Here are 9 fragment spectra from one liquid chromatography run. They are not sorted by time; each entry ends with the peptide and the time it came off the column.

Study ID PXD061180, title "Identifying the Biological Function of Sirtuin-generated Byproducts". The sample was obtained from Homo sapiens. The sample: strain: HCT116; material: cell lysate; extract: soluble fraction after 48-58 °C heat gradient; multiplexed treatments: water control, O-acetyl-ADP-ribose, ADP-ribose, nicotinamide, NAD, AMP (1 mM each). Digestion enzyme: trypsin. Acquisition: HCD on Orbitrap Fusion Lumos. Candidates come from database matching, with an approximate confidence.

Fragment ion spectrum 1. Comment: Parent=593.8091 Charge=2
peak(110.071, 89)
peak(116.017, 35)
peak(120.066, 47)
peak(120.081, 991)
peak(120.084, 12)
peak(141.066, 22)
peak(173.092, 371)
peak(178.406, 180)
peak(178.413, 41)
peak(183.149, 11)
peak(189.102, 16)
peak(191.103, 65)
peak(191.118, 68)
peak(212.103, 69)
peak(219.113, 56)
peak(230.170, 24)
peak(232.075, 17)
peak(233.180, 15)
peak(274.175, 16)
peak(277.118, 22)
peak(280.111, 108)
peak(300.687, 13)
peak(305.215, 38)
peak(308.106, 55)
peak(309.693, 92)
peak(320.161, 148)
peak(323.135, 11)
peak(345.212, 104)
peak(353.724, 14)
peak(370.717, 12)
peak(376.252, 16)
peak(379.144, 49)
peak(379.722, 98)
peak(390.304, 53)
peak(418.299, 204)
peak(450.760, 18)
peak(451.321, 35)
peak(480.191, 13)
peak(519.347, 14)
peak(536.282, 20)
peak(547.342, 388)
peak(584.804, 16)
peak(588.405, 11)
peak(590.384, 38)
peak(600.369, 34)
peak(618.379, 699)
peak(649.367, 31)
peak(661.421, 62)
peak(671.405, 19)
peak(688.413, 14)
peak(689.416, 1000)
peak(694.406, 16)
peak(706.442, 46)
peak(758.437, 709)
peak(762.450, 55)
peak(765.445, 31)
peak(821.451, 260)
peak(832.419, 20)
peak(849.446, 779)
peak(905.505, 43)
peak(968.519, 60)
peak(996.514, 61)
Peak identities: y1 = 120.066; y2 = 191.103; b1 = 418.299; b2 = 547.342; b3 = 618.379; b4 = 689.416; b5 = 849.446; b6 = 996.514; y2-H2O = 173.092; y3-H2O = 320.161; y4-H2O = 480.191; b3-H2O = 600.369; b4-H2O = 671.405; a1 = 390.304; a2 = 519.347; a3 = 590.384; a4 = 661.421; a5 = 821.451; a6 = 968.519; p-H2O++ = 584.804; internal-FA-CO = 191.118; internal-FA = 219.113; internal-AC[Carbamidomethyl] = 232.075; internal-C[Carbamidomethyl]F-CO = 280.111; internal-C[Carbamidomethyl]F = 308.106; internal-AC[Carbamidomethyl]F = 379.144; imm F = 120.081; whole tag = 305.215
Leading candidate: [TMTpro]-IEAAC[Carbamidomethyl]FAT
Est. probability: 0.99
RT: 42.2 min

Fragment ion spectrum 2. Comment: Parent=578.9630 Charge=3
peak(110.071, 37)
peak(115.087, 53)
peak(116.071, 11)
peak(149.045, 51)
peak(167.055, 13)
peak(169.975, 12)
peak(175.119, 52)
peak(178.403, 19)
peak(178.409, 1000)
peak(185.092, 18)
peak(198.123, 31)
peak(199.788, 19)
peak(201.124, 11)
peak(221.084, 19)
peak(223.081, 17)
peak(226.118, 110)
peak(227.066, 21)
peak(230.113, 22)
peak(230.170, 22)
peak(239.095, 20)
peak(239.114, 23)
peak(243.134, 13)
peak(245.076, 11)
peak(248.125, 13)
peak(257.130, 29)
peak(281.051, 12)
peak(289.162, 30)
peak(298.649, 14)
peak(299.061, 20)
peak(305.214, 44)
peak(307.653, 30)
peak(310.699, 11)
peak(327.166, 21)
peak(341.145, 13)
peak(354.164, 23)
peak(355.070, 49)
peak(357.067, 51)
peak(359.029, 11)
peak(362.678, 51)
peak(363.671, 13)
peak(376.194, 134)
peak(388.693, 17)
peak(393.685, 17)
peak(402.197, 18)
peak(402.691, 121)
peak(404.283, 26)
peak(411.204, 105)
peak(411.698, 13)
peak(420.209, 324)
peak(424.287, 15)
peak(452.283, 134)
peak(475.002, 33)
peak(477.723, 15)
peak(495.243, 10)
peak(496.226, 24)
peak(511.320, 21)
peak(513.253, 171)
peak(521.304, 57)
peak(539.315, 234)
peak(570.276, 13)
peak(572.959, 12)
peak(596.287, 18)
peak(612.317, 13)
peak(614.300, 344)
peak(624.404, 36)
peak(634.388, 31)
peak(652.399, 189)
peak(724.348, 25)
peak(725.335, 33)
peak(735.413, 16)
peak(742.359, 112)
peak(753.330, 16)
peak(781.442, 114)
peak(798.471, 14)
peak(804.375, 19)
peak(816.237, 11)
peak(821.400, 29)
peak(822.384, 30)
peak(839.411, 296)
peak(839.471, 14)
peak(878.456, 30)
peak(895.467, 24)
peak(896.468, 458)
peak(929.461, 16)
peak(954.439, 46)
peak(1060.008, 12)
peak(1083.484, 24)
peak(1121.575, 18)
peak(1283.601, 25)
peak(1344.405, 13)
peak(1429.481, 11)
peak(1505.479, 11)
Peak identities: y1 = 175.119; y2 = 289.162; y3 = 376.194; y4 = 513.253; y4++ = 257.130; y5 = 614.300; y5++ = 307.653; y6 = 742.359; y7 = 839.411; y7++ = 420.209; y8 = 954.439; y8++ = 477.723; y9 = 1083.484; y11 = 1283.601; b1 = 452.283; b2 = 539.315; b3 = 652.399; b4 = 781.442; b5 = 896.468; b7 = 1121.575; y4-H2O = 495.243; y4-NH3 = 496.226; y4-H2O++ = 248.125; y5-H2O = 596.287; y5-H2O++ = 298.649; y6-H2O = 724.348; y6-NH3 = 725.335; y6-H2O++ = 362.678; y7-H2O = 821.400; y7-NH3 = 822.384; y7-H2O++ = 411.204; y7-NH3++ = 411.698; b2-H2O = 521.304; b3-H2O = 634.388; b5-H2O = 878.456; a1 = 424.287; a2 = 511.320; a3 = 624.404; p-H2O+++ = 572.959; internal-PQ-CO = 198.123; internal-SL = 201.124; internal-PQ = 226.118; internal-ED-H2O = 227.066; internal-QT = 230.113; internal-TH = 239.114; internal-LE = 243.134; internal-ED = 245.076; internal-PQT = 327.166; internal-DPQ = 341.145; imm H = 110.071; whole tag = 305.214
Leading candidate: [TMTpro]-FSLEDPQTHSNR
Est. probability: 0.99
RT: 19.1 min

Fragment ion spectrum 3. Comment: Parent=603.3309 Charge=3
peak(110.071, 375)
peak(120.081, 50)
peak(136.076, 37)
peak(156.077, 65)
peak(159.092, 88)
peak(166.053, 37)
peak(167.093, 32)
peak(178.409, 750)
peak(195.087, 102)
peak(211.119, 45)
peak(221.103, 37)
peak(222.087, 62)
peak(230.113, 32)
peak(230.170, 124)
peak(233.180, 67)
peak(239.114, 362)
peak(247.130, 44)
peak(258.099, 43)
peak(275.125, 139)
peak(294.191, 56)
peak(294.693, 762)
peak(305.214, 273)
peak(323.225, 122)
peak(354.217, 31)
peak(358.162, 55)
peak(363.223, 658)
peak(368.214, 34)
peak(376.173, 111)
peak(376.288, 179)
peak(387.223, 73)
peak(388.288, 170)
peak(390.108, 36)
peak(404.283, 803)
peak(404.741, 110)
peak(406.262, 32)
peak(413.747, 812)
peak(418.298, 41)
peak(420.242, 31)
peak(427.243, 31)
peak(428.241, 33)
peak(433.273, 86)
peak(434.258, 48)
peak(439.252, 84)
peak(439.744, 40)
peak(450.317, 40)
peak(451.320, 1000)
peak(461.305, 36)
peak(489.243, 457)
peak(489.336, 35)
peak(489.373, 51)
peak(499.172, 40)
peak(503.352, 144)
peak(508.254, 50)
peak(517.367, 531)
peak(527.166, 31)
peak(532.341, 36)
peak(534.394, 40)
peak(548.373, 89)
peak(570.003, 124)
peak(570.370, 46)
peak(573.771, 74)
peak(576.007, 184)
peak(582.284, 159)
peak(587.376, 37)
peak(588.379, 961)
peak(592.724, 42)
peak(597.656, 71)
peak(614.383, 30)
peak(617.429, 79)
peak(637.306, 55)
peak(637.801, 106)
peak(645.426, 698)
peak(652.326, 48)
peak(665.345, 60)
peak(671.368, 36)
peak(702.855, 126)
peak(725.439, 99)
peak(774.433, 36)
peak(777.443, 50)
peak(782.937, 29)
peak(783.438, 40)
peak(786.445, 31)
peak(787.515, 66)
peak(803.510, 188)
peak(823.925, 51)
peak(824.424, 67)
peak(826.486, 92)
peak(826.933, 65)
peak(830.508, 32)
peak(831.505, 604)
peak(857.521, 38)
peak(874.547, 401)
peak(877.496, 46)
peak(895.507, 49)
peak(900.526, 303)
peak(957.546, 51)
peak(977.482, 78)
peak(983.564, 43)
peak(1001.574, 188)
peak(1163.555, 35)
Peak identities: y1 = 451.320; y2 = 588.379; y2++ = 294.693; y3 = 725.439; y3++ = 363.223; y4 = 826.486; y4++ = 413.747; y5 = 977.482; y5++ = 489.243; y6 = 1163.555; y6++ = 582.284; y8++ = 702.855; b1 = 404.283; b2 = 517.367; b3 = 645.426; b4 = 831.505; y2-H2O = 570.370; y4-H2O++ = 404.741; y6-NH3++ = 573.771; y7-H2O++ = 637.306; y7-NH3++ = 637.801; a1 = 376.288; a2 = 489.373; a3 = 617.429; a4 = 803.510; p-NH3+++ = 597.656; internal-TH-CO = 211.119; internal-TH-H2O = 221.103; internal-TH = 239.114; internal-HH-CO = 247.130; internal-HH = 275.125; internal-THH-H2O = 358.162; internal-THH = 376.173; internal-C[Trioxidation]TH = 390.108; internal-C[Trioxidation]THH = 527.166; imm H = 110.071; imm W = 159.092; whole tag = 305.214
Leading candidate: [TMTpro]-VIQWC[Trioxidation]THHK[TMTpro]
Est. probability: 0.90
RT: 27.2 min

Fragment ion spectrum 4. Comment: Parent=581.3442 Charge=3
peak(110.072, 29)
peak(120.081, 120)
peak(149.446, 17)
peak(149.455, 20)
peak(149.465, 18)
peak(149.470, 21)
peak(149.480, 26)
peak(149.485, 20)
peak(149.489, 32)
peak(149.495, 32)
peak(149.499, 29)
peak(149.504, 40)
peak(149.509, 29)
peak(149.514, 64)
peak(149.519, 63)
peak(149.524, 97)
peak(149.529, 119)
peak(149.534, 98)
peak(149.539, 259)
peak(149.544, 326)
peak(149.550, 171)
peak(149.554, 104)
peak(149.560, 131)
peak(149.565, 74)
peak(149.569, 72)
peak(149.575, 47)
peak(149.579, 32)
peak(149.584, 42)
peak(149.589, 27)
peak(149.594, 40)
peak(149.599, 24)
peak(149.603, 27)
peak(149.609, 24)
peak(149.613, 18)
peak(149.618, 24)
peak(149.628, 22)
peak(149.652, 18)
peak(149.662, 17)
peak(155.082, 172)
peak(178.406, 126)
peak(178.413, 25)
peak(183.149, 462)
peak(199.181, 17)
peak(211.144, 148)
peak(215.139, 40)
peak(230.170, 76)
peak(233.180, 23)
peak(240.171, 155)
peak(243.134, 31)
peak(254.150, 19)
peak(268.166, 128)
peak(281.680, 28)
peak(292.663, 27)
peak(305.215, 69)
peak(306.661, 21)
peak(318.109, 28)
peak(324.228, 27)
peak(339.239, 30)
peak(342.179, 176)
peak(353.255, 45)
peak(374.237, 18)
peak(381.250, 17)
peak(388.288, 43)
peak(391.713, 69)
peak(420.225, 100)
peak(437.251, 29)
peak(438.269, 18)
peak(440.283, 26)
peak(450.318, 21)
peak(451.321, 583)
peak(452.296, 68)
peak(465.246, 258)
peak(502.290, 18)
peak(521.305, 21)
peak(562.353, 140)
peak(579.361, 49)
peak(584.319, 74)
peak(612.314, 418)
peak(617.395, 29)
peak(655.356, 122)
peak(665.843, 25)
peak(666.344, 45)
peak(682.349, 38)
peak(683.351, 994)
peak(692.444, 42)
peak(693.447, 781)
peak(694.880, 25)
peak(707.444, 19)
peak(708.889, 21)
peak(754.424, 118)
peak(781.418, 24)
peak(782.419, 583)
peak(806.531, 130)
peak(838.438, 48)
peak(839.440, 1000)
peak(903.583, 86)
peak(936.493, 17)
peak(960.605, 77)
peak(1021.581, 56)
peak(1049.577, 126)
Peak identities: y1 = 451.321; y3 = 693.447; y4 = 806.531; y5 = 903.583; y5++ = 452.296; y6 = 960.605; b1 = 465.246; b2 = 612.314; b3 = 683.351; b4 = 782.419; b5 = 839.440; b6 = 936.493; b7 = 1049.577; y2-H2O = 562.353; y2-H2O++ = 281.680; a1 = 437.251; a2 = 584.319; a3 = 655.356; a4 = 754.424; a7 = 1021.581; internal-GP = 155.082; internal-PI-CO = 183.149; internal-PI = 211.144; internal-IE-CO = 215.139; internal-IE = 243.134; internal-VGP = 254.150; internal-GPI = 268.166; internal-PII = 324.228; internal-GPII = 381.250; imm F = 120.081; whole tag = 305.215
Leading candidate: [TMTpro]-C[Carbamidomethyl]FAVGPIIEK[TMTpro]
Est. probability: 0.99
RT: 62.7 min

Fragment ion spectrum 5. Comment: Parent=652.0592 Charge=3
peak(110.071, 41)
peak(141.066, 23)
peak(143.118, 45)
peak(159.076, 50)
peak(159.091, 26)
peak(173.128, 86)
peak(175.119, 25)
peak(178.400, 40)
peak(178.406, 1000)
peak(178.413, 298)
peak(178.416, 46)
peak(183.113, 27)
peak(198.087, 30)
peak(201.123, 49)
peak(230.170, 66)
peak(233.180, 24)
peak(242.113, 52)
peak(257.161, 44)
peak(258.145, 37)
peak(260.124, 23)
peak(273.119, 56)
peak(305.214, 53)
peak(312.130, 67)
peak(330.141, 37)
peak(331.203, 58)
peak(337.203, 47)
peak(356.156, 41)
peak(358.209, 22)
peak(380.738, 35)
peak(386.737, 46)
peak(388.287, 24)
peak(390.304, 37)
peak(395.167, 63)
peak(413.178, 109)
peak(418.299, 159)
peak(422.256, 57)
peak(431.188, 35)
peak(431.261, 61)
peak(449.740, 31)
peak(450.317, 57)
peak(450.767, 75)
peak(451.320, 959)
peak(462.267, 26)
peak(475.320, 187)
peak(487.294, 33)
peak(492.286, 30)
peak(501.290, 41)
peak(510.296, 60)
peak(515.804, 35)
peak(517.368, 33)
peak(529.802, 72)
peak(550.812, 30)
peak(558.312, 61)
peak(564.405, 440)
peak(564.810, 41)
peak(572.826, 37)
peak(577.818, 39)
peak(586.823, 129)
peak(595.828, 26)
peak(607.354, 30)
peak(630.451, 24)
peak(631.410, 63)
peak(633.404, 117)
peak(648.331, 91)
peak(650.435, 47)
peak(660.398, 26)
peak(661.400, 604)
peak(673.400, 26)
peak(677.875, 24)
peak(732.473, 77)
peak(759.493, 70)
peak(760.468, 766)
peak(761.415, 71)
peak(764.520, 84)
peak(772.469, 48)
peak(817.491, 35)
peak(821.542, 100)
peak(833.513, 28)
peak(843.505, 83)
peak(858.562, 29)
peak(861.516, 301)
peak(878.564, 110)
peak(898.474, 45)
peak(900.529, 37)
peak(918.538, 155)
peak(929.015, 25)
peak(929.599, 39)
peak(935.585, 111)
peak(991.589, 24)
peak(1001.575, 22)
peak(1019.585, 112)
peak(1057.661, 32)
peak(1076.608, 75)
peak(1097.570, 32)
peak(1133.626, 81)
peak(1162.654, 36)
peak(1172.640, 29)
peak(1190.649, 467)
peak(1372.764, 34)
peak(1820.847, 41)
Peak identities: y1 = 451.320; y2 = 564.405; y4 = 764.520; y5 = 821.542; y6 = 878.564; y7 = 935.585; b1 = 418.299; b2 = 475.320; b3 = 661.400; b4 = 760.468; b5 = 861.516; b6 = 918.538; b7 = 1019.585; b8 = 1076.608; b9 = 1133.626; b10 = 1190.649; b5-H2O = 843.505; b6-H2O = 900.529; b7-H2O = 1001.575; b10-H2O = 1172.640; b12-H2O = 1372.764; a1 = 390.304; a3 = 633.404; a4 = 732.473; a7 = 991.589; a10 = 1162.654; internal-TG-H2O = 141.066; internal-TG = 159.076; internal-VT-CO = 173.128; internal-VT-H2O = 183.113; internal-VT = 201.123; internal-TGT-H2O = 242.113; internal-VTG = 258.145; internal-TGT = 260.124; internal-GTGG = 273.119; imm W = 159.091; whole tag = 305.214
Leading candidate: [TMTpro]-LGWVTGTGGGISLK[TMTpro]
Est. probability: 0.99
RT: 83.7 min

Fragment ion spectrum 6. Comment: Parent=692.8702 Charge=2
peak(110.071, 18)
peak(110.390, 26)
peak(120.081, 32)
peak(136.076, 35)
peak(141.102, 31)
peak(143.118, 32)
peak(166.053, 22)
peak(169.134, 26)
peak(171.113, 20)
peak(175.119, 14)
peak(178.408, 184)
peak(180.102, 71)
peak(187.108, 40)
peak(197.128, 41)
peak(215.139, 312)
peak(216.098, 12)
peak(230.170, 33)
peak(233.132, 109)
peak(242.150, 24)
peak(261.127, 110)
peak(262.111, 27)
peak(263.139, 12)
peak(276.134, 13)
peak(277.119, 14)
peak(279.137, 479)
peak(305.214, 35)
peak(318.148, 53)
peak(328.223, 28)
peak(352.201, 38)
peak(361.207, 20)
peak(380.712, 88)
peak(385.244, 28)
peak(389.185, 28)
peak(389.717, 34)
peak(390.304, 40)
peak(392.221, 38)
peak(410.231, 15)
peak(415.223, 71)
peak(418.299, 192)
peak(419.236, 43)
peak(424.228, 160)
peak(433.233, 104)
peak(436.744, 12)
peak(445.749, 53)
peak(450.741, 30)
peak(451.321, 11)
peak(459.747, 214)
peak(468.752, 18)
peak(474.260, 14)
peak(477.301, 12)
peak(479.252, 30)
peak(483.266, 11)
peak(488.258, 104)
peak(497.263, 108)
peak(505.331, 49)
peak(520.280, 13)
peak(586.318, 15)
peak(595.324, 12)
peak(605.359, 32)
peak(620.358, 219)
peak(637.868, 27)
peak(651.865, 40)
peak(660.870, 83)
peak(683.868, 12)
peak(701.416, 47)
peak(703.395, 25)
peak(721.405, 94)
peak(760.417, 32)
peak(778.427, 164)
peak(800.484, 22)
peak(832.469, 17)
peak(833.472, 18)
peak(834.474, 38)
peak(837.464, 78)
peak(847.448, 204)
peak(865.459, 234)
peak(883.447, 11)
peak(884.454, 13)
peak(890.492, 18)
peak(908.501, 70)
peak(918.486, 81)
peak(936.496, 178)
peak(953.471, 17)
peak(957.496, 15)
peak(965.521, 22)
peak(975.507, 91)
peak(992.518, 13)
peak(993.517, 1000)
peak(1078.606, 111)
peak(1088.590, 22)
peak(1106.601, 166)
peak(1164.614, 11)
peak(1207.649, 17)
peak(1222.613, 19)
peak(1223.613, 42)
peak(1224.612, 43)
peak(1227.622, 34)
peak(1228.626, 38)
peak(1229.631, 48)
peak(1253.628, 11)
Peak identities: y2 = 279.137; y3 = 392.221; y5 = 520.280; b1 = 418.299; b2 = 505.331; b3 = 620.358; b4 = 721.405; b5 = 778.427; b6 = 865.459; b7 = 936.496; b8 = 993.517; b9 = 1106.601; b10 = 1253.628; y2-CH4SO = 215.139; y2-H2O = 261.127; y3-CH4SO = 328.223; y4-CH4SO = 385.244; b4-H2O = 703.395; b5-H2O = 760.417; b6-H2O = 847.448; b7-H2O = 918.486; b8-H2O = 975.507; b9-H2O = 1088.590; a1 = 390.304; a6 = 837.464; a7 = 908.501; a8 = 965.521; a9 = 1078.606; p-CH4SO++ = 660.870; p-H2O++ = 683.868; internal-GL-CO = 143.118; internal-GL = 171.113; internal-GSA = 216.098; internal-AGL = 242.150; internal-GLM[Oxidation] = 318.148; internal-AGLM[Oxidation] = 389.185; whole tag = 305.214
Leading candidate: [TMTpro]-ISDTGSAGLM[Oxidation]L
Est. probability: 0.99
RT: 55.0 min

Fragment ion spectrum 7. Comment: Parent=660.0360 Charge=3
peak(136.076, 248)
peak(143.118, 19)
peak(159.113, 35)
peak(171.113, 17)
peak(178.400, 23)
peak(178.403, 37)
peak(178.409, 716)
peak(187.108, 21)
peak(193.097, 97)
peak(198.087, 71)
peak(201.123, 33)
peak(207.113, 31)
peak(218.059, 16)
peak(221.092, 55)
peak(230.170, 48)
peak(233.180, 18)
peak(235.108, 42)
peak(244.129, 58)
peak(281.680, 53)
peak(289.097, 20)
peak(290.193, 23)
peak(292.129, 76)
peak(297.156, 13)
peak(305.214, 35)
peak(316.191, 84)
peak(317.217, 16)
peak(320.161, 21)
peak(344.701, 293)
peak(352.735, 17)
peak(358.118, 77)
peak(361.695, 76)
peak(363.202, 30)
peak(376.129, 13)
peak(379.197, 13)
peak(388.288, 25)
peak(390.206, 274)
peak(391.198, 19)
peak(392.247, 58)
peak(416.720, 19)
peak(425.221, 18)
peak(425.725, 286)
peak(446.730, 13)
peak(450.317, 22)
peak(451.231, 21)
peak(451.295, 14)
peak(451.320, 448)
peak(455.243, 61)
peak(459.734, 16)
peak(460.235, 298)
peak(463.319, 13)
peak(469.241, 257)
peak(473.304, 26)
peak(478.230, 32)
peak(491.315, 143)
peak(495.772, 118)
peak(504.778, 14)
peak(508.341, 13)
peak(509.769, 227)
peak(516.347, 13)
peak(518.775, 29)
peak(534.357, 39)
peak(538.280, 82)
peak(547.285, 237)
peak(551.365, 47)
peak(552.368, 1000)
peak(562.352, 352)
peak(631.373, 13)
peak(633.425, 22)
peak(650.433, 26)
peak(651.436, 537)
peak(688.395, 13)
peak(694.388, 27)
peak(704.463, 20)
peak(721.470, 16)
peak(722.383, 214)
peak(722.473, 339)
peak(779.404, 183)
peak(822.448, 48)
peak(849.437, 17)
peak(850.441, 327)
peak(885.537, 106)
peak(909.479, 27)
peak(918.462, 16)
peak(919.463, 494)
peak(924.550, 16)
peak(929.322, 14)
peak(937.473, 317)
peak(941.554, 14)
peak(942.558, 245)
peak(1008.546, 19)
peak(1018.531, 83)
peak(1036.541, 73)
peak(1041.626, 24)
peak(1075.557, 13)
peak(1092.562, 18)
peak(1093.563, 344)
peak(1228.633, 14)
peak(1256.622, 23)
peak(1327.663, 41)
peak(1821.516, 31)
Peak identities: y1 = 451.320; y2 = 552.368; y3 = 651.436; y4 = 722.473; y5 = 885.537; y6 = 942.558; y7 = 1041.626; b1 = 392.247; b2 = 491.315; b3 = 562.352; b4 = 722.383; b5 = 779.404; b6 = 850.441; b7 = 937.473; b8 = 1036.541; b9 = 1093.563; b10 = 1256.622; b11 = 1327.663; y3-H2O = 633.425; y3-H2O++ = 317.217; y4-H2O = 704.463; y4-H2O++ = 352.735; y6-H2O = 924.550; b2-H2O = 473.304; b7-H2O = 919.463; b8-H2O = 1018.531; b9-H2O = 1075.557; a2 = 463.319; a3 = 534.357; a4 = 694.388; a6 = 822.448; a7 = 909.479; a8 = 1008.546; a10 = 1228.633; internal-VA-CO = 143.118; internal-SV-CO = 159.113; internal-VA = 171.113; internal-SV = 187.108; internal-GY-CO = 193.097; internal-VT = 201.123; internal-YA-CO = 207.113; internal-C[Carbamidomethyl]G = 218.059; internal-GY = 221.092; internal-YA = 235.108; internal-SVG = 244.129; internal-AC[Carbamidomethyl]G = 289.097; internal-GYA = 292.129; internal-VGY = 320.161; internal-C[Carbamidomethyl]GAS = 376.129; internal-VGYA = 391.198; imm Y = 136.076; whole tag = 305.214
Leading candidate: [TMTpro]-SVAC[Carbamidomethyl]GASVGYAVTK[TMTpro]
Est. probability: 0.99
RT: 30.2 min

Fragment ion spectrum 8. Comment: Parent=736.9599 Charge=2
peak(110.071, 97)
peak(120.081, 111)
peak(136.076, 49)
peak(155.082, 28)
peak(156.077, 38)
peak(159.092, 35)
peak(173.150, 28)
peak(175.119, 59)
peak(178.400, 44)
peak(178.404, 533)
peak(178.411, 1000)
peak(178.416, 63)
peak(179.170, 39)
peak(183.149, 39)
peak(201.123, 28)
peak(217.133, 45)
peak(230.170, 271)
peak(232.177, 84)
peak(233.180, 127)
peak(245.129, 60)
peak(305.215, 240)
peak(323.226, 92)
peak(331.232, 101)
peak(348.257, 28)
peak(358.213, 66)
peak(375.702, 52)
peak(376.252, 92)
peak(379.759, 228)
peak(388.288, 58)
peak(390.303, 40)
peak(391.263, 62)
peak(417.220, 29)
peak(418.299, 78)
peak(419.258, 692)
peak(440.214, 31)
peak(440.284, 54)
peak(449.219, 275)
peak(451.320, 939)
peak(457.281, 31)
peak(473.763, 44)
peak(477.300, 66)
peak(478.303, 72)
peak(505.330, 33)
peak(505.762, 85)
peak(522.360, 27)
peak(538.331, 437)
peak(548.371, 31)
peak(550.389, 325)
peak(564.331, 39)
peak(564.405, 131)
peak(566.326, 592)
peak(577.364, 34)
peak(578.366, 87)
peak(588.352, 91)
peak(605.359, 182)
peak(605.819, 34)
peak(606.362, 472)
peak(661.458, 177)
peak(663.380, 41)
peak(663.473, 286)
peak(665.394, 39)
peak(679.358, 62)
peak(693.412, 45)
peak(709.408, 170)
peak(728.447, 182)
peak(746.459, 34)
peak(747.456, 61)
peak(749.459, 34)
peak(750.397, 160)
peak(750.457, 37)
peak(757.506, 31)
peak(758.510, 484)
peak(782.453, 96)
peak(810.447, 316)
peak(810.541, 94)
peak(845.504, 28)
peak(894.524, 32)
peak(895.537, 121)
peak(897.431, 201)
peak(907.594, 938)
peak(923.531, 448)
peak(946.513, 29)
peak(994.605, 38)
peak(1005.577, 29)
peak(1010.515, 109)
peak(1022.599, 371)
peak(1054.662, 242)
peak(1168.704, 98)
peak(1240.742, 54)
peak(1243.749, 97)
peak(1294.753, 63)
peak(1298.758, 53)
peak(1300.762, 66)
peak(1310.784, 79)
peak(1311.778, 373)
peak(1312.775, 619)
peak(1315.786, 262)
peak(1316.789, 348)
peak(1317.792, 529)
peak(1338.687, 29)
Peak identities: y1 = 451.320; y2 = 550.389; y3 = 663.473; y4 = 810.541; y5 = 907.594; y6 = 1054.662; b1 = 419.258; b2 = 566.326; b3 = 663.380; b4 = 810.447; b5 = 923.531; b6 = 1022.599; b6-NH3 = 1005.577; a1 = 391.263; a2 = 538.331; a4 = 782.453; a5 = 895.537; a6 = 994.605; p-NH3++ = 728.447; internal-PFL = 358.213; internal-PFLV = 457.281; imm F = 120.081; whole tag = 305.215
Leading candidate: [TMTpro]-NFPFLVK[TMTpro]
Est. probability: 0.99
RT: 77.7 min

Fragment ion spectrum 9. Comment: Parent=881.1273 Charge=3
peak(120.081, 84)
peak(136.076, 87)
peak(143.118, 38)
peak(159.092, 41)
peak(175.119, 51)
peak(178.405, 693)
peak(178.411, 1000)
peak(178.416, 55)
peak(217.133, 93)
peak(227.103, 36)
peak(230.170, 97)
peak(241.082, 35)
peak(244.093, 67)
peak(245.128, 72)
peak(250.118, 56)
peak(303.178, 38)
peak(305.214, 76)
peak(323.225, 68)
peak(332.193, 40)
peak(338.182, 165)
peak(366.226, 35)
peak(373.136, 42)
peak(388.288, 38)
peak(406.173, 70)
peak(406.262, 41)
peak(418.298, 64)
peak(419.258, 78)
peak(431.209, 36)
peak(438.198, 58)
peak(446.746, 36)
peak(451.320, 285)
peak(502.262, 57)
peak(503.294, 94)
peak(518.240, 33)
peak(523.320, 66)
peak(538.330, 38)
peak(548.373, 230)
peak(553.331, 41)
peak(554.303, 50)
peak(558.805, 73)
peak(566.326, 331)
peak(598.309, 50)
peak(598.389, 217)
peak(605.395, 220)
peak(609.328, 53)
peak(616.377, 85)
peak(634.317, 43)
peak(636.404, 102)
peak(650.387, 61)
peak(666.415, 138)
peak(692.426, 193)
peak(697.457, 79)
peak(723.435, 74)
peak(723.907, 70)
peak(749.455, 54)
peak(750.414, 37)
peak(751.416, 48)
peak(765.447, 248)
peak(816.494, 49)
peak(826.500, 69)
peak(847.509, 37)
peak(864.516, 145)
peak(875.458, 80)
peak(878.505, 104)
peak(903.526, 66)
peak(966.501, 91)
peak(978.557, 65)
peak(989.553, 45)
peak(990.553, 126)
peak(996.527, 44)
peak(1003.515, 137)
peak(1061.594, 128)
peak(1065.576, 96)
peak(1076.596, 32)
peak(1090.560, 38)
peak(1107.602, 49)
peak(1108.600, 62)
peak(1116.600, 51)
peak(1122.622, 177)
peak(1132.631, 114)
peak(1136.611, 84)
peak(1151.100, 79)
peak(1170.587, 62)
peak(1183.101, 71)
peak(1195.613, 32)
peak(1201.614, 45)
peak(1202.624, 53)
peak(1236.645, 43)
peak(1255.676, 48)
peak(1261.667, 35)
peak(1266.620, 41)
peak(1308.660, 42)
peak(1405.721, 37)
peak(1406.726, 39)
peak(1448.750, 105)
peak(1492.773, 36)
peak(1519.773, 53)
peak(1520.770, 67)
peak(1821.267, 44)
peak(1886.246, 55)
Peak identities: y1 = 451.320; y2 = 548.373; y3 = 605.395; y4 = 692.426; y5 = 878.505; y7 = 1122.622; b1 = 419.258; b2 = 566.326; b5 = 875.458; b6 = 1003.515; b7 = 1116.600; b12 = 1519.773; a2 = 538.330; internal-PFW = 431.209; internal-PPDQ = 438.198; internal-PFWS = 518.240; imm F = 120.081; imm W = 159.092; whole tag = 305.214; b12 iso1 = 1520.770
Leading candidate: [TMTpro]-NFPPDQLTSSGAPFWSGPK[TMTpro]
Est. probability: 0.90
RT: 82.0 min